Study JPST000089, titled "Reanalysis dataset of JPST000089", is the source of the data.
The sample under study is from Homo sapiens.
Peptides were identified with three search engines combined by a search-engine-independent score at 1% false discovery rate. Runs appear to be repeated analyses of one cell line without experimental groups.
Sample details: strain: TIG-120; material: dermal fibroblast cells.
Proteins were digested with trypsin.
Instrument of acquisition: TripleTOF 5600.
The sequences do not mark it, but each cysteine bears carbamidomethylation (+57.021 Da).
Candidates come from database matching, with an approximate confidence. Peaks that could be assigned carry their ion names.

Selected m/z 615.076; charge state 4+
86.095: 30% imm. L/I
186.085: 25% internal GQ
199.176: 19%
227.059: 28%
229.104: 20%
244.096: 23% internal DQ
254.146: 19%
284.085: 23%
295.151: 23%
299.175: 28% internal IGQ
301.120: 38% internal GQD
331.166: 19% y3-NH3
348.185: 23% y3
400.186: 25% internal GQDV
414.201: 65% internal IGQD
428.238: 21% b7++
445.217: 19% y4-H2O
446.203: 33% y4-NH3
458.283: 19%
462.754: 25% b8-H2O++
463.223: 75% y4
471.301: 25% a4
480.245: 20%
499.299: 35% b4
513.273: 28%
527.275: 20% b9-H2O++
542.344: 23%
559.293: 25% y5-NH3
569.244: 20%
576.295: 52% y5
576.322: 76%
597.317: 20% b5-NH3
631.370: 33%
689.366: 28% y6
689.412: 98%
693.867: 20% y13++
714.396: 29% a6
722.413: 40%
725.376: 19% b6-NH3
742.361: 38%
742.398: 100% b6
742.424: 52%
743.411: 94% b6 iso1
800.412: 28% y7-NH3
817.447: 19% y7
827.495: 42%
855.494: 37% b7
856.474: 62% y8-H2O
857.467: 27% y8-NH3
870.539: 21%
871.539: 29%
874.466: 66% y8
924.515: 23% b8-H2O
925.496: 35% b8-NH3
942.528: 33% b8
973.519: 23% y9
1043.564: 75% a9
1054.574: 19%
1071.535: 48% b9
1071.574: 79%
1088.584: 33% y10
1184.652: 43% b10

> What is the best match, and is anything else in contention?
  RQTLDQLSEIGQDVGQLLDNSK: 99%

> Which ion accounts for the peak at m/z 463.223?
The peak at m/z 463.223 belongs to y4, i.e. the last 4 residues (DNSK), charge 1+.

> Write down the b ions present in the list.
b4, b6, b7, b8, b9 and b10.

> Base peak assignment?
You are looking at b6 at m/z 742.398, which corresponds to the first 6 residues (RQTLDQ), charge 1+.

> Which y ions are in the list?
y3, y4, y5, y6, y7, y8, y9, y10 and y13.